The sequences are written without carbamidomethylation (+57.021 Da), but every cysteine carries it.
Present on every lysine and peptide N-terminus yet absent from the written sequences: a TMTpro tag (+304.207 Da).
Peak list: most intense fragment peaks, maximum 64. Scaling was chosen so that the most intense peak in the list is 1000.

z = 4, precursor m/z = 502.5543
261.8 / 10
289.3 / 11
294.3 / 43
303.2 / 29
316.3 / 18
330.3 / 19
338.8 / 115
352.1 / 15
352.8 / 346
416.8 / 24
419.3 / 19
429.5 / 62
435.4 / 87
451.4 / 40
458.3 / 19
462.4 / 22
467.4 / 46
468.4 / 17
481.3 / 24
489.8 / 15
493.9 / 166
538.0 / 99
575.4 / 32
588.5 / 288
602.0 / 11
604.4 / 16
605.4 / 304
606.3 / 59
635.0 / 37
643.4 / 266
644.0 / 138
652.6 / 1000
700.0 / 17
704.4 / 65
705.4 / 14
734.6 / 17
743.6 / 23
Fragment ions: 451.4 [y1+], 481.3 [y6++], 538.0 [y7++], 588.5 [y8++], 652.6 [y9++], 435.4 [y9+++], 605.4 [b2+], 704.4 [b3+], 352.8 [b3++], 743.6 [b10++], 643.4 [y9-H2O++], 606.3 [b2+ M+1], 705.4 [b3+ M+1]
Candidate: NWVQTLRPVSAK
P(correct): 99%
Calculated mass: 2006.1922 Da | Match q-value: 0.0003 | From protein: Tripeptidyl-peptidase 2 (TPP2, P29144) | Protein's organism: Homo sapiens | Stretches of unproven order: N1-W2, R7-S10

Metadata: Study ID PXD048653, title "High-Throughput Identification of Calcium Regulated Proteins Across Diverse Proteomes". Species sampled: Homo sapiens. Peptides were produced with trypsin as the protease. Setup: Orbitrap Eclipse, CID. MS2 resolution: low (0.5 m/z tolerance).